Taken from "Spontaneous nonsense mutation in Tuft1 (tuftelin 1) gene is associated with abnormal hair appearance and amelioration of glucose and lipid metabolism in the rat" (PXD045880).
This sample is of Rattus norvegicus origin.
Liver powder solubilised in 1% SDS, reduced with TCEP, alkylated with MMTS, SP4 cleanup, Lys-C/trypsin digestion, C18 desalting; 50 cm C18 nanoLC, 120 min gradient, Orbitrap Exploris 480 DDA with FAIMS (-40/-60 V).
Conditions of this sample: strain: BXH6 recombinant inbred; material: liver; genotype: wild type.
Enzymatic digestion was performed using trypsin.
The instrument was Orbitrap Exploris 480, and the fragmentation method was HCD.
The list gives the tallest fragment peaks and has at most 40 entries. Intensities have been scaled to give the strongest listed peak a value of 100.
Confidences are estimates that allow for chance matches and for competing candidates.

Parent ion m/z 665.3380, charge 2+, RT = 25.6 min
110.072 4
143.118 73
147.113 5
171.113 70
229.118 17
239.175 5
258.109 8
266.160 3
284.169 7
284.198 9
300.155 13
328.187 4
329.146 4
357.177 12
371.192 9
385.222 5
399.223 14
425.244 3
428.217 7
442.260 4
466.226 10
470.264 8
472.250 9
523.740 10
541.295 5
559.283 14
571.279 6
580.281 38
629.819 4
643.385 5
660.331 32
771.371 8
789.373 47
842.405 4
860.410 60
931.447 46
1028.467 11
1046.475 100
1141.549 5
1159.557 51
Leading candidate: AVIDAAETSSTHK [99%]
Precursor mass error: +3.2 ppm | Backbone bonds with an ion: 12 of 12 | Protein match: E3 ubiquitin/ISG15 ligase TRIM25 (Trim25, Q6P7B3) | Location: 249-261 | Taxon: Rattus norvegicus | Measured neutral mass: 1328.661 Da
Assigned peaks: 1046.475 y10, 143.118 a2, 171.113 b2, 860.410 y8, 1159.557 y11, 789.373 y7, 931.447 y9, 580.281 y11^2, 660.331 y6, 229.118 internal ID, 399.223 b4, 559.283 y5, 300.155 internal IDA, 1028.467 y10-H2O, 466.226 y9^2, 523.740 y10^2, 284.198 b3, 472.250 y4, 371.192 internal IDAA, 258.109 internal DAA, 470.264 b5, 771.371 y7-H2O, 284.169 y2, 571.279 y11-H2O^2, 147.113 y1, 1141.549 y11-H2O, 385.222 y3, 541.295 b6, 842.405 y8-H2O, 629.819 y12^2, 110.072 immonium H, 328.187 internal VID, 266.160 y2-H2O